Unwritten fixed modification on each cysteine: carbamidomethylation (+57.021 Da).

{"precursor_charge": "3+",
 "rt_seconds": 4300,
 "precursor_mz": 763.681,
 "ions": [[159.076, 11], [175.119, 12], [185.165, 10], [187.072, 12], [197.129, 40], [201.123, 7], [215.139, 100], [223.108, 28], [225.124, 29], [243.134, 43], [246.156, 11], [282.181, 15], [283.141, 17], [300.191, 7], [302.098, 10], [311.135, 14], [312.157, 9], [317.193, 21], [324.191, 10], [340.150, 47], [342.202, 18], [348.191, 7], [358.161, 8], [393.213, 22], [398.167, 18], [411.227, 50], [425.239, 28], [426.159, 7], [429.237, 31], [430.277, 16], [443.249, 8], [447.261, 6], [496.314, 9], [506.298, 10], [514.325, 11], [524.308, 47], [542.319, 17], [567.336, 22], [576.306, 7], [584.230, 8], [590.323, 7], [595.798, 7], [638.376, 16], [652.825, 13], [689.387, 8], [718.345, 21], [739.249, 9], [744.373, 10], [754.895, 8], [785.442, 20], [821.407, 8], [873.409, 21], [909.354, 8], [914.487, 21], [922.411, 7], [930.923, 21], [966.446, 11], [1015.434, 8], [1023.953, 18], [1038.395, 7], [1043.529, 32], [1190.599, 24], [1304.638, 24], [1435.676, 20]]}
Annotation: {"159.076": "internal-DA-CO", "175.119": "y1", "187.072": "internal-DA", "215.139": "a2", "225.124": "b2-H2O", "243.134": "b2", "246.156": "y2", "302.098": "internal-DAD", "311.135": "internal-GN(-nh3)GV", "317.193": "y3", "340.150": "b3-H2O", "358.161": "b3", "430.277": "y4", "567.336": "y5", "595.798": "y10²⁺", "638.376": "y6", "652.825": "y11²⁺", "718.345": "y12²⁺", "785.442": "y7", "873.409": "y16²⁺", "914.487": "y8", "922.411": "y17-NH3²⁺", "930.923": "y17²⁺", "966.446": "y18²⁺", "1015.434": "y19-NH3²⁺", "1023.953": "y19²⁺", "1043.529": "y9", "1190.599": "y10", "1304.638": "y11", "1435.676": "y12"}
Leading candidate: EIDADGN(-nh3)GVMNFEEFAHLAAR
Confidence: 70%
Next best: none

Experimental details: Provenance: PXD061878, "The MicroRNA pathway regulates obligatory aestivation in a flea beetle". Sample source (organism): Psylliodes chrysocephalus. Enzyme used for proteolysis: trypsin. For these measurements the instrument was Q Exactive and fragmentation was done by HCD.